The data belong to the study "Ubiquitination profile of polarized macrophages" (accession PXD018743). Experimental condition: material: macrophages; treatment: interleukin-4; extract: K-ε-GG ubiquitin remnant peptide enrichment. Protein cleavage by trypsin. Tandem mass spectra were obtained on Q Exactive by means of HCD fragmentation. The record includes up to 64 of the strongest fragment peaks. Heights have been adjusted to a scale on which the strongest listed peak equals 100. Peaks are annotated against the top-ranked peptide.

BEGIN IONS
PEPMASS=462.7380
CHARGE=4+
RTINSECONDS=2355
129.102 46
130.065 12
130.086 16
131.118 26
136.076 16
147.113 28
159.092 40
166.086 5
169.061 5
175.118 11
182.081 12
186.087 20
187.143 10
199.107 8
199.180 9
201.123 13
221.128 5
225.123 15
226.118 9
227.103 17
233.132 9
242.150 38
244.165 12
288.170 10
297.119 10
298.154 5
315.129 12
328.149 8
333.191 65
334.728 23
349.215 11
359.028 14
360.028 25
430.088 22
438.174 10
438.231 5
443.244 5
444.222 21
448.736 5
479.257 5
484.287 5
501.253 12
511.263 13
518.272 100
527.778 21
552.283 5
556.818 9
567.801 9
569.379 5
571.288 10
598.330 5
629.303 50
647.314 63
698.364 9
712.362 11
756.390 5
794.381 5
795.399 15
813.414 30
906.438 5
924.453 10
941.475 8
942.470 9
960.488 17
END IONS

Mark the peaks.
147.113 y1 +K, 333.191 y2 +W, 518.272 y4 +GQ, 647.314 y5 +E, 794.381 y6 +F, 242.150 b2 +IQ, 484.287 b3 +K(+114.04), 527.778 b8^2, 444.222 b10^3 +FE, 129.102 y1-H2O, 130.086 y1-NH3, 629.303 y5-H2O, 225.123 b2-NH3, 186.087 internal-GQ, 199.107 internal-PE-CO, 227.103 internal-PE, 297.119 internal-EGQ-H2O, 315.129 internal-EGQ, 328.149 internal-PET, 159.092 Imm-W

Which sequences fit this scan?
IQK(+114.04)DKPETFEGQWK [probable, 90%] or IQKDK(+114.04)PETFEGQWK [outside chance, 10%]
Localization is not certain.